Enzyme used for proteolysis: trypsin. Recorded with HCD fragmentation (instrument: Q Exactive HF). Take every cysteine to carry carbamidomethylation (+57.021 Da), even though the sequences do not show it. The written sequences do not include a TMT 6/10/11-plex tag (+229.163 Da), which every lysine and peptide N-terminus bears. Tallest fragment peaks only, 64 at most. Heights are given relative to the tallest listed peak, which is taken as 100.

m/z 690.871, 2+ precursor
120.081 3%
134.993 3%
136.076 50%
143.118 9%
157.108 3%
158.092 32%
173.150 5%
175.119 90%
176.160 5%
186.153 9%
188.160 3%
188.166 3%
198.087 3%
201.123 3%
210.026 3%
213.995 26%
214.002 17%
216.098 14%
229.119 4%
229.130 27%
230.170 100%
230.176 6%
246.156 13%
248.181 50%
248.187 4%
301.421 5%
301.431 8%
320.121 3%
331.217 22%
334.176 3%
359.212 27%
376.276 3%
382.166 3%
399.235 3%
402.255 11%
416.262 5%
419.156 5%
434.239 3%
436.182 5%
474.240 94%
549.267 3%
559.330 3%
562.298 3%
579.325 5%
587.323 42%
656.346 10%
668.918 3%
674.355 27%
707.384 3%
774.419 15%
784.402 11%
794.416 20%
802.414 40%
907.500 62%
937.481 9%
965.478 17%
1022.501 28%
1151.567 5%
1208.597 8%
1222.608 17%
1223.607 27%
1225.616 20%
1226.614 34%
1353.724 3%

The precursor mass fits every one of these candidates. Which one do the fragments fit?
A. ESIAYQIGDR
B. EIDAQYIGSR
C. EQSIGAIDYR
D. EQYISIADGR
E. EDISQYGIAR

Option E. Matched ions (b and y): 3 for A, 4 for B, 2 for C, 2 for D and 14 for E.

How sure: secure
Ion assignments: [(136.076, "Imm-Y"), (157.108, "y1-H2O"), (158.092, "y1-NH3"), (175.119, "y1"), (198.087, "int. SQ-H2O"), (201.123, "int. IS"), (216.098, "int. SQ"), (229.119, "int. DI"), (229.130, "y2-NH3"), (230.170, "cleaved tag"), (246.156, "y2"), (331.217, "a1"), (334.176, "int. YGI"), (359.212, "b1"), (399.235, "y4-NH3"), (416.262, "y4"), (436.182, "int. SQYG"), (474.240, "b2"), (559.330, "a3"), (562.298, "y5-NH3"), (579.325, "y5"), (587.323, "b3"), (656.346, "b4-H2O"), (674.355, "b4"), (707.384, "y6"), (774.419, "a5"), (784.402, "b5-H2O"), (794.416, "y7"), (802.414, "b5"), (907.500, "y8"), (937.481, "a6"), (965.478, "b6"), (1022.501, "b7")]